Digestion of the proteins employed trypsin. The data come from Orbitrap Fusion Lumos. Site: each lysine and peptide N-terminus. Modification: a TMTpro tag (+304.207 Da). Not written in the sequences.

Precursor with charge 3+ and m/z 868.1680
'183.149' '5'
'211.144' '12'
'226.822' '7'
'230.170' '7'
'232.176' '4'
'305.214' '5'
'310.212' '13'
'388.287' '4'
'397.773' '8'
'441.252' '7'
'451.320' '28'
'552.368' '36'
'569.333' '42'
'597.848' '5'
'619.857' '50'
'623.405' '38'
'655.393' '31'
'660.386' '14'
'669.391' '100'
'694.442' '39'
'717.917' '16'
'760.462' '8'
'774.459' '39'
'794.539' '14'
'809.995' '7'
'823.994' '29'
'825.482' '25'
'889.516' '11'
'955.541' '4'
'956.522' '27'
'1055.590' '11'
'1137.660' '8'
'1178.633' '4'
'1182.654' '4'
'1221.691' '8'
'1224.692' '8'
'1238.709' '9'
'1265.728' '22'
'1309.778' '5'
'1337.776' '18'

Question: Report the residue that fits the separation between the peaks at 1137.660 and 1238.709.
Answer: gap=101.049; residue=threonine (T); residue mass=101.048

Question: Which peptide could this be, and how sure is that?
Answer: GKPMDTVPLVMMAATK (0.99)

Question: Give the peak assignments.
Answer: int(PL-CO) 183.149; int(PL) 211.144; tag ion 305.214; int(VPL) 310.212; b2++ 397.773; int(PLVM) 441.252; y1 451.320; y2 552.368; b5++ 569.333; b6++ 619.857; y3 623.405; b7-H2O++ 660.386; b7++ 669.391; y4 694.442; b8++ 717.917; b9++ 774.459; b2 794.539; b10++ 823.994; y5 825.482; b11++ 889.516; y6 956.522; y7 1055.590; b5 1137.660; b6-NH3 1221.691; b6 1238.709; y9 1265.728; a7 1309.778; b7 1337.776

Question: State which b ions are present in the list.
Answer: b2, b5, b6, b7, b8, b9, b10 and b11.

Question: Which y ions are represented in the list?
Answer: y1, y2, y3, y4, y5, y6, y7 and y9.

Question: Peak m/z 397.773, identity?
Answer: m/z 397.773 is due to b2++, that is, the first 2 residues (GK), charge 2+.